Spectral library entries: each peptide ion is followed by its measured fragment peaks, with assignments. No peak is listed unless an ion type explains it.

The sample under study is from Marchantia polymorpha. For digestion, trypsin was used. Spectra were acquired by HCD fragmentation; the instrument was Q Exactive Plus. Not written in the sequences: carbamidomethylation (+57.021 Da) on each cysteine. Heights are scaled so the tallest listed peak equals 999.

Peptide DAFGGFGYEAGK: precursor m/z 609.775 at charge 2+
(120.081,999) "F immonium"
(129.102,66) "y1-18"
(136.076,35) "Y immonium"
(147.112,44) "y1"
(159.076,218) "a2"
(177.102,63) "FG-28 internal"
(187.071,162) "b2"
(204.134,100) "y2"
(205.097,96) "FG internal"
(262.118,63) "FGG internal"
(275.171,140) "y3"
(386.199,34) "y4-18"
(404.213,55) "y4"
(567.271,35) "y5"
(624.298,193) "y6"
(771.365,95) "y7"
(828.387,187) "y8"
(885.408,496) "y9"
(1032.477,115) "y10"
Match probability: 0.99